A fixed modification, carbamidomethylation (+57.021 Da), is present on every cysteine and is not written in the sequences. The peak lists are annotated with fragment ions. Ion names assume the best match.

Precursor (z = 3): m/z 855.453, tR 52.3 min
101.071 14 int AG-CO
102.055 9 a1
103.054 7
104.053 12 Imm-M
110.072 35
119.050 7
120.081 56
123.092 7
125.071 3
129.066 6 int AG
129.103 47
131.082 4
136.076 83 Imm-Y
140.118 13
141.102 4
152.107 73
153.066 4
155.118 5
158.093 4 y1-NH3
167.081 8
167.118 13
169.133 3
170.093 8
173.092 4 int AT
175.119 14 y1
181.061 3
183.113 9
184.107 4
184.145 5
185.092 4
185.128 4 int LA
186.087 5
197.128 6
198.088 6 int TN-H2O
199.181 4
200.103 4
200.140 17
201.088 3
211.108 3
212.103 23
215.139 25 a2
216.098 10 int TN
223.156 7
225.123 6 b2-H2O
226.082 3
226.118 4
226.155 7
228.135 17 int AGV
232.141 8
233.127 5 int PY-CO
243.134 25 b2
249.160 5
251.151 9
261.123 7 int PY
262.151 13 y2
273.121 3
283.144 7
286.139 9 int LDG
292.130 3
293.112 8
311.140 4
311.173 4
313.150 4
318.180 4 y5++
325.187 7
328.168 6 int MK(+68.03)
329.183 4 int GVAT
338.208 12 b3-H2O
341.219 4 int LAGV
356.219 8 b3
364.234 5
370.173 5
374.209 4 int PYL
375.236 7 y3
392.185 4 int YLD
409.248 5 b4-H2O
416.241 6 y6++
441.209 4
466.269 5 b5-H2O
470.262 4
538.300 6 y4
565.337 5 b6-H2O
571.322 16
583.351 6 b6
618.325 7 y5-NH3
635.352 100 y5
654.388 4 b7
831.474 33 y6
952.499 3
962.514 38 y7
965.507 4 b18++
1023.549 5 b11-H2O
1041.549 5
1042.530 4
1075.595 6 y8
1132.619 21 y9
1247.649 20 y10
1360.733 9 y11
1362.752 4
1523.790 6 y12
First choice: ELLAGVATNTAYLDGLMK(+68.03)PYLSR (99%)
Elemental formula: C116H186N28O35S
Monoisotopic mass: 2563.3356 Da
Share of listed intensity explained: 54%
Bonds covered: 16 of 22
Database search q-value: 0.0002
Source protein: Transcription antitermination protein NusB (nusB, P0A782)
Organism: Escherichia coli
Precursor neutral mass: 2563.337 Da
Order not shown by the fragments: E1-L2, A4-V6, T8-A11

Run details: Material from Escherichia coli was analysed. The study asks whether lysine crotonylation occurs in Escherichia coli and how the crotonyltransferase YjgM affects polymyxin resistance through crotonylation of PmrA. Crotonylated peptides were enriched from whole-cell protein digests and analysed by LC-MS/MS. Only one wild-type run is deposited here. Recorded for this sample: material: whole-cell protein; genotype: wild type; extract: crotonyl-lysine peptide enrichment. Digestion was done with trypsin. Instrument: Q Exactive (fragmentation by HCD).